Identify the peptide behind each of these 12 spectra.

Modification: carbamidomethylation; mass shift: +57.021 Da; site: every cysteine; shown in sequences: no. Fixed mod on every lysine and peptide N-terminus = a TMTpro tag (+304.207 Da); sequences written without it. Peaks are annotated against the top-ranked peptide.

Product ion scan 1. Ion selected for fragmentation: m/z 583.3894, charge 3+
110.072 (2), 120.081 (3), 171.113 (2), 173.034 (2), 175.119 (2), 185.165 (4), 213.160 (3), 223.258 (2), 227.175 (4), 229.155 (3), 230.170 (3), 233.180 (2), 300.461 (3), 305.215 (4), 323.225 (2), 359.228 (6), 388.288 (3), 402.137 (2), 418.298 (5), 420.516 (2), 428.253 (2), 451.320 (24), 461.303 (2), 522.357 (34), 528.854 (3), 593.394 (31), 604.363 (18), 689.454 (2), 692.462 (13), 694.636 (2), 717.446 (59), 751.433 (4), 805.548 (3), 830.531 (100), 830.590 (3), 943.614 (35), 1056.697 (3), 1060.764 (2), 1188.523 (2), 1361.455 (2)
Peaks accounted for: {"451.32": "y1", "522.36": "y2", "593.39": "y3", "692.46": "y4", "805.55": "y5", "418.30": "b1", "604.36": "b3", "717.45": "b4", "830.53": "b5", "943.61": "b6", "1056.70": "b7", "689.45": "a4", "171.11": "internal-VA", "185.17": "internal-LV-28", "213.16": "internal-LV", "227.18": "internal-IL", "305.22": "whole tag"}
Shortlist:
* IGEILILVAAK: 99%
Mass error: -0.3 ppm | From protein: Pre-mRNA-processing factor 6 (PRPF6, A0A9F2R7J9)

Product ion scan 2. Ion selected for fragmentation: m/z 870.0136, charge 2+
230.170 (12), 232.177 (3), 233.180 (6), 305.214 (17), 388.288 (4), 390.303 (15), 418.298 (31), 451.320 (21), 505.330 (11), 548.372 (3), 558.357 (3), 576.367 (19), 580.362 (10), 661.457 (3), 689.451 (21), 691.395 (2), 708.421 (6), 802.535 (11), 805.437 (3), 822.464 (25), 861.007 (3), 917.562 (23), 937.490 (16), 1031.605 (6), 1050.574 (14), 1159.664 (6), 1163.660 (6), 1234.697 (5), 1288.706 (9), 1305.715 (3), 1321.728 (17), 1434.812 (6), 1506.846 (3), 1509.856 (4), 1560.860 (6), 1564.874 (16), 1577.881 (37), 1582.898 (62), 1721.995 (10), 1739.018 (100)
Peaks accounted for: {"451.32": "y1", "580.36": "y2", "708.42": "y3", "822.46": "y4", "937.49": "y5", "1050.57": "y6", "1163.66": "y7", "1234.70": "y8", "1321.73": "y9", "418.30": "b1", "505.33": "b2", "576.37": "b3", "689.45": "b4", "802.54": "b5", "917.56": "b6", "1031.61": "b7", "1159.66": "b8", "1288.71": "b9", "691.40": "y3-17", "805.44": "y4-17", "558.36": "b3-18", "390.30": "a1", "548.37": "a3", "661.46": "a4", "861.01": "precursor-18^2", "1739.02": "precursor", "305.21": "whole tag"}
Shortlist:
* ISALLDNQEK: 99%
Mass error: +0.3 ppm | From protein: Protein phosphatase 1 regulatory subunit (PPP1R12B, A0A9F5N2M2)

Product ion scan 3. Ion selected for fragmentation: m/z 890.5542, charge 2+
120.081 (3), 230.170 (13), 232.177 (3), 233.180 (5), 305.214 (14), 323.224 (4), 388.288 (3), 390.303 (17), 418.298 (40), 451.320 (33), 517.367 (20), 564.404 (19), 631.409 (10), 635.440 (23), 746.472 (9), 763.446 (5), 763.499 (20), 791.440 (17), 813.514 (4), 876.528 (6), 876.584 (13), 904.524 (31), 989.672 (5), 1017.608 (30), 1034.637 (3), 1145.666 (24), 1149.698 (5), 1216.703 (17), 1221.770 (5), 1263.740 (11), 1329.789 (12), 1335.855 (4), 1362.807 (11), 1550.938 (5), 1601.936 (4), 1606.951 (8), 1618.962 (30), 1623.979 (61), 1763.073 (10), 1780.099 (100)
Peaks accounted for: {"451.32": "y1", "564.40": "y2", "635.44": "y3", "763.50": "y4", "876.58": "y5", "989.67": "y6", "1149.70": "y7", "1263.74": "y8", "1362.81": "y9", "418.30": "b1", "517.37": "b2", "631.41": "b3", "791.44": "b4", "904.52": "b5", "1017.61": "b6", "1145.67": "b7", "1216.70": "b8", "1329.79": "b9", "746.47": "y4-17", "390.30": "a1", "763.45": "a4", "876.53": "a5", "1780.10": "precursor", "305.21": "whole tag"}
Shortlist:
* IVNCLIQALK: 99%
Mass error: +0.1 ppm | From protein: Dystrophin-like (LOC103067867, A0A9F2R3D7)

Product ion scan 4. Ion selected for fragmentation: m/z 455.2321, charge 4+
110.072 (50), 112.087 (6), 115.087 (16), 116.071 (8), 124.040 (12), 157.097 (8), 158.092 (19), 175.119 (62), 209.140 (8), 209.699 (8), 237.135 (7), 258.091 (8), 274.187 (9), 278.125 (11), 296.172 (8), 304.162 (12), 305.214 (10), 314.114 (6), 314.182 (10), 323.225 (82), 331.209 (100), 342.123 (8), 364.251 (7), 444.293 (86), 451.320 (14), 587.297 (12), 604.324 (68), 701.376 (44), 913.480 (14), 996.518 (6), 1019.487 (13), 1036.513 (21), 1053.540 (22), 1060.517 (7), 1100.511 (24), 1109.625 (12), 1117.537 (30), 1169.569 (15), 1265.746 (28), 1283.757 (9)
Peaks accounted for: {"175.12": "y1", "274.19": "y2", "331.21": "y3", "444.29": "y4", "604.32": "y5", "701.38": "y6", "1060.52": "b7", "1117.54": "b8", "158.09": "y1-17", "314.18": "y3-17", "587.30": "y5-17", "996.52": "b7-64", "1053.54": "b8-64", "1100.51": "b8-17", "157.10": "internal-GV", "209.14": "internal-HV-28", "237.14": "internal-HV", "258.09": "internal-PC", "110.07": "imm H", "112.09": "imm R-17", "305.21": "whole tag"}
Shortlist:
* GM(ox)HVSNNGPCLGVR: 99%
Mass error: -0.2 ppm | From protein: Long-chain-fatty-acid--CoA ligase (ACSL1, A0A9F2QTX3)

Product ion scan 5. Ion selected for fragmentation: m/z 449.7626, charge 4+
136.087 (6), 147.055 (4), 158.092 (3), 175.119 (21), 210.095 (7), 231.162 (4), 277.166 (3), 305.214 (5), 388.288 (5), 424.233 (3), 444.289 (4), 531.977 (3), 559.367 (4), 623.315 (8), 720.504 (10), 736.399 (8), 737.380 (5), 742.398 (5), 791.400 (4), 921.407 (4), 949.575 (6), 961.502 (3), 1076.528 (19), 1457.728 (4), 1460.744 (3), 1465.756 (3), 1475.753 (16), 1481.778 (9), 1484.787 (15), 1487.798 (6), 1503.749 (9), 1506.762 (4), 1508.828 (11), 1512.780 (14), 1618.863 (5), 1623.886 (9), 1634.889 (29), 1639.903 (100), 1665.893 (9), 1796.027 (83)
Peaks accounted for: {"175.12": "y1", "720.50": "y3", "949.58": "y5", "231.16": "b1^2", "424.23": "b4^2", "961.50": "b5", "1076.53": "b6", "1508.83": "b7", "158.09": "y1-17", "1796.03": "precursor", "305.21": "whole tag"}
Shortlist:
* RQEENDKLR: 99%
Mass error: +0.9 ppm | From protein: Spectrin alpha chain, non-erythrocytic 1 (SPTAN1, A0A9F2WB58)

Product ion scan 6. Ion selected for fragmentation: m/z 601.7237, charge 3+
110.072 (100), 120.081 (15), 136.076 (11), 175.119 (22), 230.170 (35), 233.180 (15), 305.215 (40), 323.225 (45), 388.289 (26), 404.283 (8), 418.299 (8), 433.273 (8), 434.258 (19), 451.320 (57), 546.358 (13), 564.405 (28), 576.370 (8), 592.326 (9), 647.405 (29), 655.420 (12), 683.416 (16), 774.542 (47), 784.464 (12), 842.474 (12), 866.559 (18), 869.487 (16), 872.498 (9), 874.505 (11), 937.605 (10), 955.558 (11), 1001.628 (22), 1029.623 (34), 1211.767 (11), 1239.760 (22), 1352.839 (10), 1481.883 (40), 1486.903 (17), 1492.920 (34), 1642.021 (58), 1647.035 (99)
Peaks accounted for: {"451.32": "y1", "564.41": "y2", "774.54": "y4", "937.61": "y5", "434.26": "b1", "866.56": "b2", "1029.62": "b3", "1239.76": "b5", "1352.84": "b6", "1001.63": "a3", "1211.77": "a5", "136.08": "imm Y", "305.22": "whole tag"}
Shortlist:
* EKYPILK: 99%
Mass error: +0.3 ppm | From protein: Zinc finger ZZ-type and EF-hand domain-containing protein 1 (ZZEF1, A0A9F2PMP2)

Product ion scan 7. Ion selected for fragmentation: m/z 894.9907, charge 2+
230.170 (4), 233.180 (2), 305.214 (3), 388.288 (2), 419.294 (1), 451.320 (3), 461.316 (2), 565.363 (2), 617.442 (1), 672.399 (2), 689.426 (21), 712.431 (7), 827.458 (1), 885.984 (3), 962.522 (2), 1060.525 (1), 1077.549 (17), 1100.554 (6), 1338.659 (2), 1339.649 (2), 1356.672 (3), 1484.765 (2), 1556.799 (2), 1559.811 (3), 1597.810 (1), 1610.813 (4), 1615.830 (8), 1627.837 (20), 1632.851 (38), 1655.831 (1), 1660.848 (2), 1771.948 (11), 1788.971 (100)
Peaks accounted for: {"451.32": "y1", "565.36": "y2", "712.43": "y3", "827.46": "y4", "1100.55": "y7", "461.32": "b1", "689.43": "b3", "962.52": "b6", "1077.55": "b7", "1338.66": "b9", "672.40": "b3-17", "1060.53": "b7-17", "885.98": "precursor-18^2", "1788.97": "precursor", "305.21": "whole tag"}
Shortlist:
* RLDGSEDFNK: 99%
Mass error: +0.3 ppm | From protein: Fibrinogen gamma chain (FGG, A0A9F3QUW8)

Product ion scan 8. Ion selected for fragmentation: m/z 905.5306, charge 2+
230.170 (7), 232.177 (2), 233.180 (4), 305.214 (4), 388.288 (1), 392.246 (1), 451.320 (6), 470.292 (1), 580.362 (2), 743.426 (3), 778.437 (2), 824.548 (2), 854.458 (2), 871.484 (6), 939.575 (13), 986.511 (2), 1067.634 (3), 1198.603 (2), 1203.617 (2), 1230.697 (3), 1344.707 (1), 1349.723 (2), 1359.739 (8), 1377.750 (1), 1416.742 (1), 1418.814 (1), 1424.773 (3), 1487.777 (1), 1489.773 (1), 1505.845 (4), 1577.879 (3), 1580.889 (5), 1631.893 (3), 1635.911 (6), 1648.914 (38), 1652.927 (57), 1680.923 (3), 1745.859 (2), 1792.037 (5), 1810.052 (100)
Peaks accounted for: {"451.32": "y1", "580.36": "y2", "743.43": "y3", "871.48": "y4", "986.51": "y5", "1418.81": "y6", "392.25": "b1", "824.55": "b2", "939.58": "b3", "1067.63": "b4", "1230.70": "b5", "1359.74": "b6", "854.46": "y4-17", "1810.05": "precursor", "305.21": "whole tag"}
Shortlist:
* SKDQYEK: 99%
Mass error: +0.7 ppm | From protein: Protein kinase C and casein kinase substrate in neurons protein 3 isoform X1 (PACSIN3, A0A9F5MX00)

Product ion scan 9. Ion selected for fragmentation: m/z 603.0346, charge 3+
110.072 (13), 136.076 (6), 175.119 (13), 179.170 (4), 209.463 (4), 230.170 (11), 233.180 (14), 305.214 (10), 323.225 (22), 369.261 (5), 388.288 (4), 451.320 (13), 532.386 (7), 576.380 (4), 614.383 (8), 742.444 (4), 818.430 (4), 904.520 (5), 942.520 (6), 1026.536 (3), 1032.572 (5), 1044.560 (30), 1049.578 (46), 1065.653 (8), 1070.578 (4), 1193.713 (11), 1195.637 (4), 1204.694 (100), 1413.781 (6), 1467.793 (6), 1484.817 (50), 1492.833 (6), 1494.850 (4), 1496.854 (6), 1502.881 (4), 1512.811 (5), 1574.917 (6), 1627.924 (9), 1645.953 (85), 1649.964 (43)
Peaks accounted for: {"451.32": "y1", "614.38": "y2", "742.44": "y3", "942.52": "y5", "1070.58": "y6", "369.26": "b1^2", "1065.65": "b4", "1193.71": "b5", "136.08": "imm Y", "305.21": "whole tag"}
Shortlist:
* KQAEQYK: 90%
Mass error: -0.1 ppm | From protein: Myosin-11 isoform X1 (MYH11, A0A9F5IT46)

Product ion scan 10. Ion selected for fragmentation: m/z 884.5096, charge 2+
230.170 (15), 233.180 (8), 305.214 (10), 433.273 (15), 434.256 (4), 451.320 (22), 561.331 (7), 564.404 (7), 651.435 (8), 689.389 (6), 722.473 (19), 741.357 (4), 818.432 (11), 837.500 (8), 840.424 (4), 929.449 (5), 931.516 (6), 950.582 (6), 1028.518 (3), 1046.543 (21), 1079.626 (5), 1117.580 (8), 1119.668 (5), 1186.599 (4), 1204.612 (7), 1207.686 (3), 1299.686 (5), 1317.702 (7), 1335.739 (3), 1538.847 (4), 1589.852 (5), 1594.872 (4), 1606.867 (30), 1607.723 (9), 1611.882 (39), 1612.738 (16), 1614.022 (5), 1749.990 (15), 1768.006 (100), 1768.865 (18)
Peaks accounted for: {"451.32": "y1", "564.40": "y2", "651.44": "y3", "722.47": "y4", "837.50": "y5", "950.58": "y6", "1079.63": "y7", "1207.69": "y8", "1335.74": "y9", "433.27": "b1", "561.33": "b2", "689.39": "b3", "818.43": "b4", "931.52": "b5", "1046.54": "b6", "1117.58": "b7", "1204.61": "b8", "1317.70": "b9", "1186.60": "b8-18", "1299.69": "b9-18", "1768.01": "precursor", "305.21": "whole tag"}
Shortlist:
* QQQELDASLK: 99%
Mass error: +1.3 ppm | From protein: non-specific serine/threonine protein kinase (SLK, A0A9F2WE87)

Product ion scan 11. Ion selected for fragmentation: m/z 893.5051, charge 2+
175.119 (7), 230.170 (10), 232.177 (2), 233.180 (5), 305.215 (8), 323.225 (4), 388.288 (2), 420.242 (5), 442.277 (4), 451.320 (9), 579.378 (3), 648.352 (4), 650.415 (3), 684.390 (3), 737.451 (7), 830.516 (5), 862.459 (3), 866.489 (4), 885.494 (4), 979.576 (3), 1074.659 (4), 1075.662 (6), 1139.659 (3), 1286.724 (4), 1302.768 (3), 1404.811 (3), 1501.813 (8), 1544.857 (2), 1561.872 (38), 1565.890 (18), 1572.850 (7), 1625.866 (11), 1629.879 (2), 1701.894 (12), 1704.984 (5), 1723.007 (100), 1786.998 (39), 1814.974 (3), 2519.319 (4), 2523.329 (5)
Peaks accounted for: {"175.12": "y1", "420.24": "b1", "648.35": "b3", "442.28": "y4-64", "1074.66": "y7-64", "1302.77": "y9-64", "305.22": "whole tag"}
Shortlist:
* DLDKAEAM(ox)IR: 90%
Mass error: +0.3 ppm | From protein: Plectin isoform X1 (LOC103048428, A0A9F3QTW4)

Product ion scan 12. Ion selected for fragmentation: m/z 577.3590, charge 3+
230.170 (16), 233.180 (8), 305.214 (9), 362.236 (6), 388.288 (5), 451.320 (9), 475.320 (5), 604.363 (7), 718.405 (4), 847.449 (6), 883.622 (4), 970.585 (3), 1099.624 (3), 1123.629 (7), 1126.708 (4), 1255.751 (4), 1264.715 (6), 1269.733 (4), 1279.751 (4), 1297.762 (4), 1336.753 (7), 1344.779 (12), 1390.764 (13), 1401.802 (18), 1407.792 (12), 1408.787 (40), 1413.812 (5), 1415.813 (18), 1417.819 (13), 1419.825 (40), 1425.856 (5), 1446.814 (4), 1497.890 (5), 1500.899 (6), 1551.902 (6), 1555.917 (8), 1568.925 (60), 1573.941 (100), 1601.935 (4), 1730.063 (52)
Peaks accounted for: {"451.32": "y1", "883.62": "y2", "1126.71": "y4", "1255.75": "y5", "362.24": "b1", "475.32": "b2", "604.36": "b3", "718.41": "b4", "847.45": "b5", "1279.75": "b6", "1730.06": "precursor", "305.21": "whole tag"}
Shortlist:
* GIENEKK: 90%
Mass error: -0.2 ppm | From protein: ATP synthase subunit b (ATP5PB, A0A9F2KV11)

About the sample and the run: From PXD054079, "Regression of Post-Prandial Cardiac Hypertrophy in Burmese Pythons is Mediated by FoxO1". The biological source of the sample is Python bivittatus. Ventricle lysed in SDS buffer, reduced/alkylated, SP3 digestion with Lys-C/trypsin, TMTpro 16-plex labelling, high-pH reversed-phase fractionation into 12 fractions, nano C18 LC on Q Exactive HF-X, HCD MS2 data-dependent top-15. The protein sample was treated with trypsin for digestion. Source instrument: Q Exactive HF-X. Multiply charged fragments may be listed at their singly charged m/z, since the data were charge-deconvoluted.